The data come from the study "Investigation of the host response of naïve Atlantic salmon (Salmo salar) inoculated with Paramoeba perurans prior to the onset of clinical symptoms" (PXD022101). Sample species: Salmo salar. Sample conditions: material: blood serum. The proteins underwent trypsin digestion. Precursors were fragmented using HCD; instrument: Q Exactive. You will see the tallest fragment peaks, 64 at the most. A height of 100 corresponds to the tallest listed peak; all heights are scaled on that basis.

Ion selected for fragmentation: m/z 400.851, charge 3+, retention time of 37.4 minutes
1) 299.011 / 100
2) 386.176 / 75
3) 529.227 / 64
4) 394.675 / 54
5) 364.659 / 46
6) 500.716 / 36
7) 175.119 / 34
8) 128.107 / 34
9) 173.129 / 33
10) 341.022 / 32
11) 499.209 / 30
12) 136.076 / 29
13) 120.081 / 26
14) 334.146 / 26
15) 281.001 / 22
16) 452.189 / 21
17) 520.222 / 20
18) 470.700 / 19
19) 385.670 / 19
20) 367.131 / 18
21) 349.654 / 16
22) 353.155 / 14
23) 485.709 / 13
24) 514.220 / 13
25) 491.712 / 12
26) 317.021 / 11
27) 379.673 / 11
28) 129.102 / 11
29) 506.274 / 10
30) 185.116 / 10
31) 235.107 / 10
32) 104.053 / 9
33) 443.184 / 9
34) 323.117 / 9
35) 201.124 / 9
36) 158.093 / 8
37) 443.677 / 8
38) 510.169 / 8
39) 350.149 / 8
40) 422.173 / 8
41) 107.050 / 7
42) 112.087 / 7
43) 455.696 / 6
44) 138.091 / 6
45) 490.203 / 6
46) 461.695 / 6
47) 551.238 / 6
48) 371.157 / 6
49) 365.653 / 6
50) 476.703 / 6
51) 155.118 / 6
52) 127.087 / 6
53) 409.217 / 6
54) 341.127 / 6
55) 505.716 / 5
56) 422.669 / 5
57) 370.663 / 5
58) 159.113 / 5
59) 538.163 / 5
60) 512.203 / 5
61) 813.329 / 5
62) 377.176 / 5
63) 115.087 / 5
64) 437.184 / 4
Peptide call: VTPDMLPSFR plus a calcium ion in place of two protons (+37.947 Da), site not determined - good
From protein: Complement C3 (LOC106569365, A0A1S3LZ12); Protein's organism: Salmo salar
Matched peaks:
1) 299.011 / 100 ?
2) 386.176 / 75 ?
3) 529.227 / 64 ?
4) 394.675 / 54 ?
5) 364.659 / 46 ?
6) 500.716 / 36 y8^2
7) 175.119 / 34 y1
8) 128.107 / 34 ?
9) 173.129 / 33 a2
10) 341.022 / 32 ?
11) 499.209 / 30 ?
12) 136.076 / 29 ?
13) 120.081 / 26 immonium F
14) 334.146 / 26 y8^3
15) 281.001 / 22 ?
16) 452.189 / 21 y7^2
17) 520.222 / 20 ?
18) 470.700 / 19 ?
19) 385.670 / 19 ?
20) 367.131 / 18 ?
21) 349.654 / 16 ?
22) 353.155 / 14 ?
23) 485.709 / 13 ?
24) 514.220 / 13 ?
25) 491.712 / 12 y8-H2O^2
26) 317.021 / 11 ?
27) 379.673 / 11 ?
28) 129.102 / 11 ?
29) 506.274 / 10 y4
30) 185.116 / 10 ?
31) 235.107 / 10 ?
32) 104.053 / 9 immonium M
33) 443.184 / 9 y7-H2O^2
34) 323.117 / 9 ?
35) 201.124 / 9 b2
36) 158.093 / 8 y1-NH3
37) 443.677 / 8 y7-NH3^2
38) 510.169 / 8 ?
39) 350.149 / 8 ?
40) 422.173 / 8 ?
41) 107.050 / 7 ?
42) 112.087 / 7 immonium R-NH3
43) 455.696 / 6 ?
44) 138.091 / 6 ?
45) 490.203 / 6 ?
46) 461.695 / 6 ?
47) 551.238 / 6 y9^2
48) 371.157 / 6 ?
49) 365.653 / 6 ?
50) 476.703 / 6 ?
51) 155.118 / 6 ?
52) 127.087 / 6 ?
53) 409.217 / 6 y3
54) 341.127 / 6 ?
55) 505.716 / 5 ?
56) 422.669 / 5 ?
57) 370.663 / 5 ?
58) 159.113 / 5 ?
59) 538.163 / 5 ?
60) 512.203 / 5 ?
61) 813.329 / 5 ?
62) 377.176 / 5 ?
63) 115.087 / 5 ?
64) 437.184 / 4 ?